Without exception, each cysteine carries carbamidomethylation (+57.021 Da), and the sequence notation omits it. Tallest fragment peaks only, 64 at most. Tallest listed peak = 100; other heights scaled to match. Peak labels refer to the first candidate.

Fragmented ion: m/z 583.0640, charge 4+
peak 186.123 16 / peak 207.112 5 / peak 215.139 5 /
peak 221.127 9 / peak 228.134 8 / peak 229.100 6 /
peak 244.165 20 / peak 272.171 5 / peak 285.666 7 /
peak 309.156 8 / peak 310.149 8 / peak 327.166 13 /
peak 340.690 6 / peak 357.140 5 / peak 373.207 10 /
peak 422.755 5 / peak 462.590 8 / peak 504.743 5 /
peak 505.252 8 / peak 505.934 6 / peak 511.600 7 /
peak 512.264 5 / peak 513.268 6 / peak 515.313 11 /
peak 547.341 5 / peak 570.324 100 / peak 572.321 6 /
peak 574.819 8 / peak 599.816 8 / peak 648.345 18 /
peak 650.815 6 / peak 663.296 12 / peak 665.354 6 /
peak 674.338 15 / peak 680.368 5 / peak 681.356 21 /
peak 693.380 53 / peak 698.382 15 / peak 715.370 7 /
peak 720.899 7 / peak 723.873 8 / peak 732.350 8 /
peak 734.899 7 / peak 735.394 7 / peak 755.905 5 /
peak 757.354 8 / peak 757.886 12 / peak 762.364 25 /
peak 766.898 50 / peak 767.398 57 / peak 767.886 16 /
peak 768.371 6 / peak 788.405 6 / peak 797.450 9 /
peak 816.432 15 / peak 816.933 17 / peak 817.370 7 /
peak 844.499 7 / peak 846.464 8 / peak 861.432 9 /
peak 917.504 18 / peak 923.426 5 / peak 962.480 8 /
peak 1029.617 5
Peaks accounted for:
244.165 y2 +PK
570.324 y5 +PTQ
285.666 y5^2+
698.382 y6 +Q
797.450 y7 +V
650.815 y12^2+
715.370 y20^3+
186.123 b2 +GK
1029.617 b10
515.313 b10^2+
693.380 b14^2+
462.590 b14^3+
766.898 b15^2+ +M(ox)
511.600 b15^3+
816.432 b16^2+ +V
228.134 y4-H2O^2+
680.368 y6-H2O
681.356 y6-NH3
340.690 y6-H2O^2+
757.886 b15-H2O^2+
309.156 int(QPT-H2O)
327.166 int(QPT)
357.140 int(PSDG)
767.398 b15^2+ isotope
816.933 b16^2+ isotope
Best match: GKPPRPVPLSPSDGM(ox)VQPTQPK
ID confidence: good
Other possibilities: n/a
Formula: C102H169N29O31S
Share of listed intensity explained: 60%
Bonds covered: 7 of 21
Precursor neutral mass: 2328.227 Da

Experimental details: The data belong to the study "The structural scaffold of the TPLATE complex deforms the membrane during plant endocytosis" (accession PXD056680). Biological source: Arabidopsis thaliana. Proteolysis was carried out with trypsin.